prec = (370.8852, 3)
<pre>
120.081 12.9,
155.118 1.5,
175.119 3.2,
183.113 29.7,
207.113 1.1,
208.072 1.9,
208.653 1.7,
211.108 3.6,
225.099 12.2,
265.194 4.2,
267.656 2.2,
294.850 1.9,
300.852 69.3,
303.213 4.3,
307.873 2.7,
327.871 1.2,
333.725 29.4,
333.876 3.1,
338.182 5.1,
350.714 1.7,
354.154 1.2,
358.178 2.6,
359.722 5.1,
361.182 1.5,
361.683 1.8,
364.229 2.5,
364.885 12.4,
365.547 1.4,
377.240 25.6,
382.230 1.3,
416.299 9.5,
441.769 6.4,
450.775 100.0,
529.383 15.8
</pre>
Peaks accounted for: {"120.08": "imm. F", "183.11": "a2", "208.65": "y3²⁺", "211.11": "b2", "225.10": "internal-SH", "265.19": "y4²⁺", "300.85": "y7³⁺", "333.73": "y5²⁺", "333.88": "y8³⁺", "338.18": "internal-SHL", "358.18": "b3", "364.89": "prec-H2O³⁺", "377.24": "y6²⁺", "416.30": "y3", "441.77": "y7-H2O²⁺", "450.78": "y7²⁺", "529.38": "y4"}
Likeliest peptide: [Gln->pyro-Glu]-QVFSHLKRL
ID confidence: confident
Modifications: cyclisation to pyroglutamate on the N-terminus
Chemical formula: C52H83N15O12
Calculated mass: 1109.6346 Da
Error: -0.7 ppm
Share of listed intensity explained: 90%
Bonds covered: 6 of 8
Protein match: tRNA-splicing endonuclease subunit Sen54 (TSEN54, Q7Z6J9)
Position in protein: 156-164
Taxon: Homo sapiens
Neutral mass: 1109.634 Da
Residues whose order the peaks leave open: K7-L9

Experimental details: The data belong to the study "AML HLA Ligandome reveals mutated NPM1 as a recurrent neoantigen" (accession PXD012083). The specimen is from Homo sapiens. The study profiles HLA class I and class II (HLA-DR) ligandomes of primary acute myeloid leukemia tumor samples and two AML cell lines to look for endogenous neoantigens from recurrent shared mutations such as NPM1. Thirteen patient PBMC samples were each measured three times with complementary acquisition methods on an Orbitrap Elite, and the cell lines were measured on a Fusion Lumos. Sample details: material: peripheral blood mononuclear cells; clinical group: acute myeloid leukemia; extract: HLA-bound peptides (immunoprecipitation). Sample preparation did not include digestion with a protease. Ion dissociation was performed by CID.